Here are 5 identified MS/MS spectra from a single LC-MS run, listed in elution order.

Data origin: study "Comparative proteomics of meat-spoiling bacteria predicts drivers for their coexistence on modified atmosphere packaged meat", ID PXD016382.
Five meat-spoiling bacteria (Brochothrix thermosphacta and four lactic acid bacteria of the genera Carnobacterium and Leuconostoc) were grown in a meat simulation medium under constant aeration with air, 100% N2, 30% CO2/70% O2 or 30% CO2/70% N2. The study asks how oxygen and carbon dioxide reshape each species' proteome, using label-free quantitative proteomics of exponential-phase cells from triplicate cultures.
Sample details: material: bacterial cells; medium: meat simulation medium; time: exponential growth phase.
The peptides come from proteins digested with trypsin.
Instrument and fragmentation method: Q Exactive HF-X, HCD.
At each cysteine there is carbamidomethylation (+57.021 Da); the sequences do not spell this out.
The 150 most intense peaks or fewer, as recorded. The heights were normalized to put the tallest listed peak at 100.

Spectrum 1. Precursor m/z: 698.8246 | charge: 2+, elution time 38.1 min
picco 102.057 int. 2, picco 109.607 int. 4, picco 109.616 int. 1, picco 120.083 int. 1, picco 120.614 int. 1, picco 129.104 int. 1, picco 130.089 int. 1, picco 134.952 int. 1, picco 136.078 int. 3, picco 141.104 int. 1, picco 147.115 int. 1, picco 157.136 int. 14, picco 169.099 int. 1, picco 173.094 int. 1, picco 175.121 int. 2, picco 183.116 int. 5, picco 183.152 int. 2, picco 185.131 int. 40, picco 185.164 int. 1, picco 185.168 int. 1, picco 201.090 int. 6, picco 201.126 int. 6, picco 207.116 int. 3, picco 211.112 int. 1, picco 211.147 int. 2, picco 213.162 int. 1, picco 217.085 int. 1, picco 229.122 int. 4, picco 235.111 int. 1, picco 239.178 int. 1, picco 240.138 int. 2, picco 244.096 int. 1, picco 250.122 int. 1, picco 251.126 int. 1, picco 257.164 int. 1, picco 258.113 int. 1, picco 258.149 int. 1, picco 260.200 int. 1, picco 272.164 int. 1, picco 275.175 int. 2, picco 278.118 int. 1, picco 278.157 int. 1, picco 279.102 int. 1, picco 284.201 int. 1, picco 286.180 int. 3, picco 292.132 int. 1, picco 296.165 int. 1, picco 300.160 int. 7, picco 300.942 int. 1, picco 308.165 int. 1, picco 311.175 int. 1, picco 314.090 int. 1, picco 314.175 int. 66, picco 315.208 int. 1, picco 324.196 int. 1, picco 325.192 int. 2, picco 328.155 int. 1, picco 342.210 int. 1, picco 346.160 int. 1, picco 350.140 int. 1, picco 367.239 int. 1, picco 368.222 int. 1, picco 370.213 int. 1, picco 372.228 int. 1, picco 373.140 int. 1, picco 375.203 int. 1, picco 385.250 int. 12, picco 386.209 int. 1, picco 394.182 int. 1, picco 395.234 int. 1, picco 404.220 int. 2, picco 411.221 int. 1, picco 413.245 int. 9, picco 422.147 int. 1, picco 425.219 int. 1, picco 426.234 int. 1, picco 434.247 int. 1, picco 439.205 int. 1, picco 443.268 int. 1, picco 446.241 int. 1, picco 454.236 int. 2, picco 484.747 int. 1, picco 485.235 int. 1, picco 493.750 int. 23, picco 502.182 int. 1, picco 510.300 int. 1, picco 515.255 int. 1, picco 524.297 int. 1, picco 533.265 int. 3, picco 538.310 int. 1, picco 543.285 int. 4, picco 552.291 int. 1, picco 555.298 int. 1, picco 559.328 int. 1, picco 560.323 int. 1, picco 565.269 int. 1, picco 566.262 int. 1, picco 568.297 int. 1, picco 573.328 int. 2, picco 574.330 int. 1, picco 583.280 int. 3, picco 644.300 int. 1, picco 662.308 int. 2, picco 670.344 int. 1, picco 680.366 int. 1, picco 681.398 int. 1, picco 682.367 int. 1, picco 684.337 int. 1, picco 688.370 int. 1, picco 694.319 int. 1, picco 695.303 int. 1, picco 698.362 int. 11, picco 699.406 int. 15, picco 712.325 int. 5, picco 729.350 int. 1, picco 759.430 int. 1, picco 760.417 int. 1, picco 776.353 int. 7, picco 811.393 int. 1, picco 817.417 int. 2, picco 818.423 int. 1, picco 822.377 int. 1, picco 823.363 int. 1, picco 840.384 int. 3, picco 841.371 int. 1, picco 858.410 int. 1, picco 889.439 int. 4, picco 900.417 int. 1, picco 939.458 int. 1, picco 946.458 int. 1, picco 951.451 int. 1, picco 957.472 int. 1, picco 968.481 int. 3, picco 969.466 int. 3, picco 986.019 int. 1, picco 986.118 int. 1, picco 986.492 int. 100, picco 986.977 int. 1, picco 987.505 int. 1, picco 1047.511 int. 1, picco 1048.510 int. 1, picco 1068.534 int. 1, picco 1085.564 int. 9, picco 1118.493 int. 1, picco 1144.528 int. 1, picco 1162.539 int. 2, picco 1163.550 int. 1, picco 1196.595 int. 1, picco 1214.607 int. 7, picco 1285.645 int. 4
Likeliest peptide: AYDTEEELAAER (very likely, 90%)
Peak labels:
m/z 175.121: y1
m/z 375.203: y3
m/z 446.241: y4
m/z 559.328: y5
m/z 688.370: y6
m/z 817.417: y7
m/z 946.458: y8
m/z 1047.511: y9
m/z 1162.539: y10
m/z 235.111: b2
m/z 350.140: b3
m/z 515.255: y9-H2O^2+
m/z 1144.528: y10-H2O
m/z 207.116: a2
m/z 102.057: immonium E
m/z 136.078: immonium Y
m/z 818.423: y7 isotope
m/z 1048.510: y9 isotope
m/z 1163.550: y10 isotope

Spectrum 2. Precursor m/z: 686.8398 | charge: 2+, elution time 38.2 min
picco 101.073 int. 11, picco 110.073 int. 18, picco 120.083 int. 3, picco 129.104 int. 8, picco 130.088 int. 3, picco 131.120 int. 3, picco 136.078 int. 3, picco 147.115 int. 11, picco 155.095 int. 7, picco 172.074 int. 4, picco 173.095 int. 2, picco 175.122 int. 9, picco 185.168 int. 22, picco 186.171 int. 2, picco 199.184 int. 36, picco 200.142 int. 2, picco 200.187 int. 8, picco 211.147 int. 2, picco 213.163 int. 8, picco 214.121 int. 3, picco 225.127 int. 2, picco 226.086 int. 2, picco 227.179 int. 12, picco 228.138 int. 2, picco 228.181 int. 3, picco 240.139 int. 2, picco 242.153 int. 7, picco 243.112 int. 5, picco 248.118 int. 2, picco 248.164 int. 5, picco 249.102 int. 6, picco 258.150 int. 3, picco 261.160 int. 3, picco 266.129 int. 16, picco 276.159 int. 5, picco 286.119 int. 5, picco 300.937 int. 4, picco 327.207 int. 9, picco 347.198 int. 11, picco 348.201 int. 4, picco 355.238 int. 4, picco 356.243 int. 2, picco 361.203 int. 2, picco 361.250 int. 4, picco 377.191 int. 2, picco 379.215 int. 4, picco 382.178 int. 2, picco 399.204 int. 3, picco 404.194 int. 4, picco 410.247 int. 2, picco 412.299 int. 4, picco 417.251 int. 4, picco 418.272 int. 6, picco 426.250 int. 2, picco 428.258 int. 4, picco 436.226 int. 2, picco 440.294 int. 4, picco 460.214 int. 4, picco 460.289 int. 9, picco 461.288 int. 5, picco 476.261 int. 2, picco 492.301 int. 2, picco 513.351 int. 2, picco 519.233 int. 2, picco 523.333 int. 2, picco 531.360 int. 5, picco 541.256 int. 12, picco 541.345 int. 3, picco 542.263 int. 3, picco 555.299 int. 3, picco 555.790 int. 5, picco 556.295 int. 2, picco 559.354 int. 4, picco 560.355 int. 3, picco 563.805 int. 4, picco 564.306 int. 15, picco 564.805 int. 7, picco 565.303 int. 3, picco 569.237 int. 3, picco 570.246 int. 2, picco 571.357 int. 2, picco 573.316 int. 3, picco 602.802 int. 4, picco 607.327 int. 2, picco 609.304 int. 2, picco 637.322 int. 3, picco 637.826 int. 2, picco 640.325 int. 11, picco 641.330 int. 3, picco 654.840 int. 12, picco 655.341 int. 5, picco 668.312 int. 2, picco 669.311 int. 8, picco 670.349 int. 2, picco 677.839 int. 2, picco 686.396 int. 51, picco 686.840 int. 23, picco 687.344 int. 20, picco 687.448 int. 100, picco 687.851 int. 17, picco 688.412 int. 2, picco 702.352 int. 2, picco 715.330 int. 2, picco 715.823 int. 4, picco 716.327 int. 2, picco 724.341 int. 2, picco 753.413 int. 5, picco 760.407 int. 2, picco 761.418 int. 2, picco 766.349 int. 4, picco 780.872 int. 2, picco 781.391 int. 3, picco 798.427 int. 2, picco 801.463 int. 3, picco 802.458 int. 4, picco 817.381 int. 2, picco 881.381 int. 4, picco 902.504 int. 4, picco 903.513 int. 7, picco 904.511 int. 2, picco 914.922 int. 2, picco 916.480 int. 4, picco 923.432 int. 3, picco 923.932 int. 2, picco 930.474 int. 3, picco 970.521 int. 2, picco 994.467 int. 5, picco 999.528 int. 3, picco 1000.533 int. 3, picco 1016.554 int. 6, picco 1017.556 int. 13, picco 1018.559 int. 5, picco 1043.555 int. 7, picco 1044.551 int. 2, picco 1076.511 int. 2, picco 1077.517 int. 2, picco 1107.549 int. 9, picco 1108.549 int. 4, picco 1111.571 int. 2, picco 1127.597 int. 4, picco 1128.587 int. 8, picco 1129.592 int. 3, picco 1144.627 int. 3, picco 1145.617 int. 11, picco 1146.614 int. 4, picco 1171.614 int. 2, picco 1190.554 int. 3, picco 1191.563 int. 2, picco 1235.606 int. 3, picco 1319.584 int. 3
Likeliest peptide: HQLLDSM[+15.9949]DLER (near certain, 99%)
Peak labels:
m/z 175.122: y1
m/z 417.251: y3
m/z 766.349: y6
m/z 881.381: y7
m/z 994.467: y8
m/z 1107.549: y9
m/z 1235.606: y10
m/z 266.129: b2
m/z 379.215: b3
m/z 492.301: b4
m/z 607.327: b5
m/z 702.352: y6-CH4SO
m/z 817.381: y7-CH4SO
m/z 930.474: y8-CH4SO
m/z 1043.555: y9-CH4SO
m/z 1171.614: y10-CH4SO
m/z 609.304: y10-H2O^2+
m/z 248.118: b2-H2O
m/z 249.102: b2-NH3
m/z 361.203: b3-H2O
m/z 654.840: p-CH4SO^2+
m/z 677.839: p-H2O^2+
m/z 686.840: p^2+
m/z 101.073: immonium Q
m/z 110.073: immonium H
m/z 655.341: p-CH4SO^2+ isotope
m/z 687.344: p^2+ isotope
m/z 687.851: p^2+ 2nd isotope
m/z 1044.551: y9-CH4SO isotope
m/z 1108.549: y9 isotope
Apparently also in the isolation window: LIQNTNQVLAEK, 2+, precursor 685.89. Ions: y1 147.115, b2 227.179, y2 276.159, y3 347.198, b3 355.238, y5 559.354, y7 801.463, y8 902.504, y9 1016.554

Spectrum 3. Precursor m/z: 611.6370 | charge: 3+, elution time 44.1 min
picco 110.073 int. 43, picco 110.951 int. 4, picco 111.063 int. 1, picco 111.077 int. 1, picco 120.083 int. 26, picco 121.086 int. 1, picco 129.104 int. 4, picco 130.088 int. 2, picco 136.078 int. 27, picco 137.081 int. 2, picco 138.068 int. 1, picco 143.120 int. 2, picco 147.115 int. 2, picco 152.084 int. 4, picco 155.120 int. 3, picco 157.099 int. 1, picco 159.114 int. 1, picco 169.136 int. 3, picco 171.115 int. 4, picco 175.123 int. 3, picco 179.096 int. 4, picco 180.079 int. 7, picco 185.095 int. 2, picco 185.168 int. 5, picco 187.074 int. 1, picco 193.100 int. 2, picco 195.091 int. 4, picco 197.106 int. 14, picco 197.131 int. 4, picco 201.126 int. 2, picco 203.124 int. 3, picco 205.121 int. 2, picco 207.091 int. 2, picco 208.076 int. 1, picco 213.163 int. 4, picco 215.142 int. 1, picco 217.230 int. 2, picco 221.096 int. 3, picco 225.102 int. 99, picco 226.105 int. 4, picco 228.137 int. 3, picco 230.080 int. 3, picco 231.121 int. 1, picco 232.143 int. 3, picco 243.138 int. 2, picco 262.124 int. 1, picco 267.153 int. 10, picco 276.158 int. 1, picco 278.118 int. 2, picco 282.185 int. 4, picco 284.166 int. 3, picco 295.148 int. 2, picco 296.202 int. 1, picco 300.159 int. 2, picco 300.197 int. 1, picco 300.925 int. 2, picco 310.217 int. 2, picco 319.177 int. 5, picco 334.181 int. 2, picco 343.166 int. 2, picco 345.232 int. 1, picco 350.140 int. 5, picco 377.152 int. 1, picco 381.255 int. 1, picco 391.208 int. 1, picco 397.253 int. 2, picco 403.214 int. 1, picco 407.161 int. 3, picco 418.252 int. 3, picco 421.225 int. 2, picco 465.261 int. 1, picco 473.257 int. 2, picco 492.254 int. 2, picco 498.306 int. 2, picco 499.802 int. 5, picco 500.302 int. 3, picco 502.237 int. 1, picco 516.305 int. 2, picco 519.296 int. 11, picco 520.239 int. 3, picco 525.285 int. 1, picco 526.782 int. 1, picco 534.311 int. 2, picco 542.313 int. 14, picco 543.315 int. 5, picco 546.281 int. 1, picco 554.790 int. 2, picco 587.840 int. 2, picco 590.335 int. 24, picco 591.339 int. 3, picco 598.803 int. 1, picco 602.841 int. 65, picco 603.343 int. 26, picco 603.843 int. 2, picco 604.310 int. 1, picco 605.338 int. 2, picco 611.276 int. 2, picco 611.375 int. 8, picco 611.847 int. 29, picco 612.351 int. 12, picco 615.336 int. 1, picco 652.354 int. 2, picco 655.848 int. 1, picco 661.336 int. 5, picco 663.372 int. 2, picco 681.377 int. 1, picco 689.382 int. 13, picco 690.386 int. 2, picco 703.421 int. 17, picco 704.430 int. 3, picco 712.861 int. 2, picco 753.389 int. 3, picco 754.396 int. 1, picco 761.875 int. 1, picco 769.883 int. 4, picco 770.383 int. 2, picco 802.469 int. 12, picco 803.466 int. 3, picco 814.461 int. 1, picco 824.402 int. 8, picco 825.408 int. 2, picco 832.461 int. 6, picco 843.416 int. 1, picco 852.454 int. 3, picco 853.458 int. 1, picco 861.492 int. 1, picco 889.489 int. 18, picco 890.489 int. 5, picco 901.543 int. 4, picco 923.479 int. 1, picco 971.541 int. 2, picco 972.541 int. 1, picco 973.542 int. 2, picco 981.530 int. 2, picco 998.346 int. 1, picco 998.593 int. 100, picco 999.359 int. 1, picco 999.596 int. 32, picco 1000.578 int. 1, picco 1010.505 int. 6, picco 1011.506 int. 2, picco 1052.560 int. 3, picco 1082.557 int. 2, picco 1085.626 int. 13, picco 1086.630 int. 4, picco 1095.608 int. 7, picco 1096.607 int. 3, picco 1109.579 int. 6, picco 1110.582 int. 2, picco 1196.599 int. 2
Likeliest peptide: FFNDINTEVGYKEEK (very likely, 90%)
Peak labels:
m/z 147.115: y1
m/z 276.158: y2
m/z 267.153: y4^2+
m/z 753.389: y6
m/z 852.454: y7
m/z 1082.557: y9
m/z 1196.599: y10
m/z 598.803: y10^2+
m/z 712.861: y12^2+
m/z 769.883: y13^2+
m/z 843.416: y14^2+
m/z 295.148: b2
m/z 129.104: y1-H2O
m/z 130.088: y1-NH3
m/z 120.083: immonium F
m/z 136.078: immonium Y
m/z 121.086: immonium F isotope
m/z 137.081: immonium Y isotope
m/z 754.396: y6 isotope
m/z 770.383: y13^2+ isotope
m/z 853.458: y7 isotope
Apparently also in the isolation window: LGYGEIATVSGR, 2+, precursor 611.83. Ions: b2 171.115, y1 175.123, y2 232.143, y3 319.177, b3 334.181, y5 519.296, y6 590.335, y7 703.421, y8 832.461, y9 889.489, y10 1052.560, y11 1109.579

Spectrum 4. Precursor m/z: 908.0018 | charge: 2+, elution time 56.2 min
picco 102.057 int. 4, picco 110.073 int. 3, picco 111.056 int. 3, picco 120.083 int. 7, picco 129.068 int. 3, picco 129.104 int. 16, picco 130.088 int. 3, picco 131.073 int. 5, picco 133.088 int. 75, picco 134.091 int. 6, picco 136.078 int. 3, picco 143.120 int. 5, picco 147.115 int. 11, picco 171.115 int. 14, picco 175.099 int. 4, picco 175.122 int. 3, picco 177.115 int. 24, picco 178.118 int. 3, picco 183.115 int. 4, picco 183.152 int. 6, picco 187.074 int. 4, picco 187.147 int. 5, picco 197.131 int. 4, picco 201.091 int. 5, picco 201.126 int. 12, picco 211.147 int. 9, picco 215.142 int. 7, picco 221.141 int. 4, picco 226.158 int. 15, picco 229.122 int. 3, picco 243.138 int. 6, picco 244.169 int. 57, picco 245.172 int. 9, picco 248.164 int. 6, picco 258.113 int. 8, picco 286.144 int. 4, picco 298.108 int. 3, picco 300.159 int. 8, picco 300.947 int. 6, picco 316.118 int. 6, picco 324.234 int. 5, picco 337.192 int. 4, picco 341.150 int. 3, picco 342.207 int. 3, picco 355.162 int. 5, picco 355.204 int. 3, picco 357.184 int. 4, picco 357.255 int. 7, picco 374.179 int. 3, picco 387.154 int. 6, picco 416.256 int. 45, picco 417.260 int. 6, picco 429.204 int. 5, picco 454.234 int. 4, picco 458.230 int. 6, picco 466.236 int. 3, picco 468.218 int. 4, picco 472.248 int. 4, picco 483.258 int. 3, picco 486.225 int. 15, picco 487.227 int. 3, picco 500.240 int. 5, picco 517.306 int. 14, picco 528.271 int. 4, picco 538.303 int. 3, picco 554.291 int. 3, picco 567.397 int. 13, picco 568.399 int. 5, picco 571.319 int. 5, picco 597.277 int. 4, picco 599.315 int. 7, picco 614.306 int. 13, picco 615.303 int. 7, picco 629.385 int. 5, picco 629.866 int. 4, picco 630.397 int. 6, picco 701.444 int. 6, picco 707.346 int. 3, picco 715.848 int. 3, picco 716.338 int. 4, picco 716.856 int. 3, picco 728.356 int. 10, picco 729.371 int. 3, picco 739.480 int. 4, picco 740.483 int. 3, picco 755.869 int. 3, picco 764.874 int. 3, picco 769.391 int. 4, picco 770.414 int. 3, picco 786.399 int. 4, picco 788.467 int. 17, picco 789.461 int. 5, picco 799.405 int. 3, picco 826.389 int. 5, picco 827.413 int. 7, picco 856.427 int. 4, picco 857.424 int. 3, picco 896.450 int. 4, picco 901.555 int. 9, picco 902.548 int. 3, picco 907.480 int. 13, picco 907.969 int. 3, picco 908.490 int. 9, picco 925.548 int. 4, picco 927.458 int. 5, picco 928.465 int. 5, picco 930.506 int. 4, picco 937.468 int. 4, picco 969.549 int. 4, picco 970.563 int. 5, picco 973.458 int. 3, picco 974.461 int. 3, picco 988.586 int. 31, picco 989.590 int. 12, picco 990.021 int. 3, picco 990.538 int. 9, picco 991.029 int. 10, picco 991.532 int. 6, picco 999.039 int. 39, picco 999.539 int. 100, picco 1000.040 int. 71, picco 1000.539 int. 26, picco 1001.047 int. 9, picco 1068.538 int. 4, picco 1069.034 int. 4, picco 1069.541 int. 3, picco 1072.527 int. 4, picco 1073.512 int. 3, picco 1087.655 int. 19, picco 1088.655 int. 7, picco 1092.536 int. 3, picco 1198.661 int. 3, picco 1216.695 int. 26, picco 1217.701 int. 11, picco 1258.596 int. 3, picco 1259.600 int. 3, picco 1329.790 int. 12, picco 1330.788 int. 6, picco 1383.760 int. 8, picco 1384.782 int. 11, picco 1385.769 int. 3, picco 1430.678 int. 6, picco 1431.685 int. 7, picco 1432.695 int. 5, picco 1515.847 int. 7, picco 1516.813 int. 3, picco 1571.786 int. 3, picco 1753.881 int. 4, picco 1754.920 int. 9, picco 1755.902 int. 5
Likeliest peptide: VAEGEIEVSLSALTPATK (near certain, 99%)
Peak labels:
m/z 147.115: y1
m/z 248.164: y2
m/z 416.256: y4
m/z 517.306: y5
m/z 630.397: y6
m/z 788.467: y8
m/z 901.555: y9
m/z 988.586: y10
m/z 1087.655: y11
m/z 1216.695: y12
m/z 1329.790: y13
m/z 1515.847: y15
m/z 171.115: b2
m/z 300.159: b3
m/z 357.184: b4
m/z 486.225: b5
m/z 599.315: b6
m/z 728.356: b7
m/z 129.104: y1-H2O
m/z 130.088: y1-NH3
m/z 970.563: y10-H2O
m/z 468.218: b5-H2O
m/z 896.450: b9-H2O
m/z 143.120: a2
m/z 458.230: a5
m/z 571.319: a6
m/z 258.113: internal AEG
m/z 298.108: internal EGE-H2O
m/z 316.118: internal EGE
m/z 342.207: internal IEV
m/z 387.154: internal AEGE
m/z 429.204: internal EGEI
m/z 102.057: immonium E
m/z 417.260: y4 isotope
m/z 487.227: b5 isotope
m/z 989.590: y10 isotope
m/z 1088.655: y11 isotope
m/z 1217.701: y12 isotope
m/z 1330.788: y13 isotope

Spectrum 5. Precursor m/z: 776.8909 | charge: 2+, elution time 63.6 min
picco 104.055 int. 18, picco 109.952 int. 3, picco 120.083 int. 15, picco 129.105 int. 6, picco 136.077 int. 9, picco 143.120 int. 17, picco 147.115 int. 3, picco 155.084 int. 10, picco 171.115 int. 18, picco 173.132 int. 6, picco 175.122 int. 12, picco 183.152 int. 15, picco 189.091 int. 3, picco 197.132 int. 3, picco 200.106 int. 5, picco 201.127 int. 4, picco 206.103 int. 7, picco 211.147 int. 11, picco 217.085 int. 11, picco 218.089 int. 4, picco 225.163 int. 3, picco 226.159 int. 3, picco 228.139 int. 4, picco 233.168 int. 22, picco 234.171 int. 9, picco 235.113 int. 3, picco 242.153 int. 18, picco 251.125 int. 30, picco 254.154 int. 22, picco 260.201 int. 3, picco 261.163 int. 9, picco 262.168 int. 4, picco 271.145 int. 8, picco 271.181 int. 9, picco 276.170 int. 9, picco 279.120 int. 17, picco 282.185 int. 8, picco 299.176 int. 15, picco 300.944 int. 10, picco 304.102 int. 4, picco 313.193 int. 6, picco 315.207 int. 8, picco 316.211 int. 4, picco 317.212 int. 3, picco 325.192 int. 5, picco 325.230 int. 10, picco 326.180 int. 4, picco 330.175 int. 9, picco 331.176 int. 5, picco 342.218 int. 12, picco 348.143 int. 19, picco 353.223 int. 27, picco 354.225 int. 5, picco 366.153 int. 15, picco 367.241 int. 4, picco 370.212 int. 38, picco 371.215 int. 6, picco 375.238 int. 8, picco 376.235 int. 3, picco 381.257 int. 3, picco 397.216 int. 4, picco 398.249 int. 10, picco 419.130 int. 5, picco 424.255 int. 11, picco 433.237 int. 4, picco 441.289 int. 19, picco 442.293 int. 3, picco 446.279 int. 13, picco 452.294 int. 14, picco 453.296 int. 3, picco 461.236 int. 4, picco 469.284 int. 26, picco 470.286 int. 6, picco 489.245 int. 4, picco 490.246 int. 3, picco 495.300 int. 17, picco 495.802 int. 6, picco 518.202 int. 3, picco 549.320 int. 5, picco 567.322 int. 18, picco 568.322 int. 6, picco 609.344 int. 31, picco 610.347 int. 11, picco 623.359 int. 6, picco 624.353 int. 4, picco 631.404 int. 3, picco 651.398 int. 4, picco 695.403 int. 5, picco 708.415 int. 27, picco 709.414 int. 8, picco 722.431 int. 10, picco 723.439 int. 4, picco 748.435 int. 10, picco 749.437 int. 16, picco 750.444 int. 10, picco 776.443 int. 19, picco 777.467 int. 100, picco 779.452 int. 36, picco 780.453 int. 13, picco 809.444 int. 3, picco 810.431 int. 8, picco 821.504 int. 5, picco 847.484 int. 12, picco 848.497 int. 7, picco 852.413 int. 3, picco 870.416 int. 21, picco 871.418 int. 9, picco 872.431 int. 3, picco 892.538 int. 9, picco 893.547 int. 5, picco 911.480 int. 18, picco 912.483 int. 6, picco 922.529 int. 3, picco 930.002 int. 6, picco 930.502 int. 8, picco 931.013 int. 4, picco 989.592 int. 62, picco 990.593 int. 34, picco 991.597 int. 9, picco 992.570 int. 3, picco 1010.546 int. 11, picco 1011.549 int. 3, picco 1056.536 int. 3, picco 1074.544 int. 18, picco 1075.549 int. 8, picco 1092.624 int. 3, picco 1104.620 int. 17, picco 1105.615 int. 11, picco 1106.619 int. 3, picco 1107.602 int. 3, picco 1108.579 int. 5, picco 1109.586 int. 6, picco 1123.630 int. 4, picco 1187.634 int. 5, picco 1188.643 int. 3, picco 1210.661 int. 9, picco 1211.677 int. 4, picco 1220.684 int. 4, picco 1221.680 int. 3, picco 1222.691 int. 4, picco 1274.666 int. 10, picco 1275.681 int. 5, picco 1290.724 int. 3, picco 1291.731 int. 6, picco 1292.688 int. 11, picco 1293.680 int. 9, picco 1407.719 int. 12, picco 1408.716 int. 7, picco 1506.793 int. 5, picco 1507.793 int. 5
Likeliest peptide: MFSLYTDFM[+15.9949]LIR (near certain, 99%)
Peak labels:
m/z 175.122: y1
m/z 695.403: y5
m/z 810.431: y6
m/z 911.480: y7
m/z 1074.544: y8
m/z 1187.634: y9
m/z 1274.666: y10
m/z 279.120: b2
m/z 366.153: b3
m/z 271.181: y2-NH3
m/z 631.404: y5-CH4SO
m/z 847.484: y7-CH4SO
m/z 1010.546: y8-CH4SO
m/z 1056.536: y8-H2O
m/z 1123.630: y9-CH4SO
m/z 1210.661: y10-CH4SO
m/z 348.143: b3-H2O
m/z 251.125: a2
m/z 104.055: immonium M
m/z 120.083: immonium F
m/z 136.077: immonium Y
m/z 912.483: y7 isotope
m/z 1011.549: y8-CH4SO isotope
m/z 1075.549: y8 isotope
m/z 1188.643: y9 isotope
Apparently also in the isolation window: AVAAGVPGVVVDGMDPLAVYAVTR, 3+, precursor 776.43. Ions: b2 171.115, b3 242.153, y2 276.170, b4 313.193, b5 370.212, y3 375.238, y4 446.279, b6 469.284, y5 609.344, b8 623.359, y6 708.415, b9 722.431, y7 779.452, b10 821.504, y8 892.538, y9 989.592, b13 1092.624, y10 1104.620, y12 1292.688, y13 1407.719, y14 1506.793